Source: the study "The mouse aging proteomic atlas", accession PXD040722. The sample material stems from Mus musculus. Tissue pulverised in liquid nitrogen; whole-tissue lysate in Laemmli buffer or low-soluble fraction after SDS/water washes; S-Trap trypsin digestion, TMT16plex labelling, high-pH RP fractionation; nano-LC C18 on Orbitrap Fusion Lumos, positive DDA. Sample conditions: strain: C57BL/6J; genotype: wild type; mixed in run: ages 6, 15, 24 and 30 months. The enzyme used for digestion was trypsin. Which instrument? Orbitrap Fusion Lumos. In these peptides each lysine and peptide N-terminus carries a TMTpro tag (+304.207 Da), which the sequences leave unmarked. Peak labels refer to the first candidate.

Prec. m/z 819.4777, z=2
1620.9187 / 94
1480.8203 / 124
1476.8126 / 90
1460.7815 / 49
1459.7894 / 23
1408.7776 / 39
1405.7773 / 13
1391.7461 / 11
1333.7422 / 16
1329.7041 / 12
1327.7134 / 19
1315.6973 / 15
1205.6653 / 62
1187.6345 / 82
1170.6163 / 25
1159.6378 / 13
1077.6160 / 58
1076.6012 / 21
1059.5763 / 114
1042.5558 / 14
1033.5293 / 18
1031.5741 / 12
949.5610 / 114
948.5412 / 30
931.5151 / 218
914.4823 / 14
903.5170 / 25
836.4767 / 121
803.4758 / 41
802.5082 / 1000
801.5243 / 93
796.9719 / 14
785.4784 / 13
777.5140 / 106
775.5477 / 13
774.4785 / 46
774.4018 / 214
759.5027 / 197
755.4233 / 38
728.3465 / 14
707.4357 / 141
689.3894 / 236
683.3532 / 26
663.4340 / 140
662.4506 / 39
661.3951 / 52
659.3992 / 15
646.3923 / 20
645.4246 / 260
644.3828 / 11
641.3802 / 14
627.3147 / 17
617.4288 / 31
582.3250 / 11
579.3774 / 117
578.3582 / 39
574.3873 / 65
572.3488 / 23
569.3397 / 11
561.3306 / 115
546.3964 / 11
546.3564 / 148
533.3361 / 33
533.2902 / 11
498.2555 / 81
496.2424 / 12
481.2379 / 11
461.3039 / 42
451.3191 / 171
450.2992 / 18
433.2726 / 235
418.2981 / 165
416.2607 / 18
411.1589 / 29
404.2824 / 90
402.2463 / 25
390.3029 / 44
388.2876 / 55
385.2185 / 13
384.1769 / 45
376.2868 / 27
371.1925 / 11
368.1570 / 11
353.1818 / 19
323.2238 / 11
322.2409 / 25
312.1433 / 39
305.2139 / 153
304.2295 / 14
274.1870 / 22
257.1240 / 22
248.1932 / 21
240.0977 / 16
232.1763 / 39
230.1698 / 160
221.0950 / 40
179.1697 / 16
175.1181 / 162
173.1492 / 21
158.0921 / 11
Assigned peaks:
451.32,y1 +K
579.38,y2 +Q
707.44,y3 +Q
836.48,y4 +E
949.56,y5 +L
1077.62,y6 +Q
433.27,b1 +Q
561.33,b2 +Q
689.39,b3 +Q
931.52,b5 +LE
1059.58,b6 +Q
1187.63,b7 +Q
914.48,b5-NH3
1042.56,b6-NH3
533.34,a2
661.40,a3
903.52,a5
1031.57,a6
1159.64,a7
353.18,int. QLE-H2O
371.19,int. QLE
305.21,cleaved tag
Hits: {"QQQLEQQK": "very strong"}
Modifications: only the fixed ones | Chemical formula: C58[13C]14H122N16[15N]4O22 | Precursor error: +0.9 ppm | Bonds covered: 7 of 7 | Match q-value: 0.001 | Protein's organism: Mus musculus | Measured neutral mass: 1636.941 Da